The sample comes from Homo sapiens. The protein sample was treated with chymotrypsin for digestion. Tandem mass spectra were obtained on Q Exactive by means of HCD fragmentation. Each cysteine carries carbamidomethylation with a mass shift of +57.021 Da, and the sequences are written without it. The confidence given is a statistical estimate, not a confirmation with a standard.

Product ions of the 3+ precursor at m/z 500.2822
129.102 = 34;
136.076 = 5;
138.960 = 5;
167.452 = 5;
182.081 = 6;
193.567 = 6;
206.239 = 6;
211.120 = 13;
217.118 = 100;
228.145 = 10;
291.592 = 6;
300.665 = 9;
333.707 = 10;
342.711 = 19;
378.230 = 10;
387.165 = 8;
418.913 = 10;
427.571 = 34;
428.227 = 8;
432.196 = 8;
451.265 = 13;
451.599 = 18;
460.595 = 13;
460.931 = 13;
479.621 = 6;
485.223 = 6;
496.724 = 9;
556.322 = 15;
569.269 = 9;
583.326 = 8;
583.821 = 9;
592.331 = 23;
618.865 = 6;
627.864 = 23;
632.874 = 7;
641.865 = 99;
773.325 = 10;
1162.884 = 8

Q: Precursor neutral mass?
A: Using (m/z − 1.00728) × 3, the mass is 1497.825 Da.

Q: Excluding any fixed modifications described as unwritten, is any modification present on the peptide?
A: Modifications to report: none.

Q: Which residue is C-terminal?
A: Threonine (T).

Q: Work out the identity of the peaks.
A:
m/z 217.118: y2 +PT
m/z 228.145: b2 +AR
m/z 428.227: b4 +AE
m/z 556.322: b5 +K
m/z 342.711: b6(2+) +K
m/z 378.230: b7(2+) +A
m/z 592.331: b12(2+)
m/z 641.865: b13(2+) +V
m/z 211.120: b2-17
m/z 333.707: b6-18(2+)
m/z 583.326: b12-18(2+)
m/z 583.821: b12-17(2+)

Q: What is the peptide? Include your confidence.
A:
#1 ARAEKKAAGKGDVPT: 99%

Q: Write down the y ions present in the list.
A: y2.

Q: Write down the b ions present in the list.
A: b2, b4, b5, b6, b7, b12 and b13.

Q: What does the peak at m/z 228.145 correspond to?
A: m/z 228.145: b2, the first 2 residues (AR), charge 1+.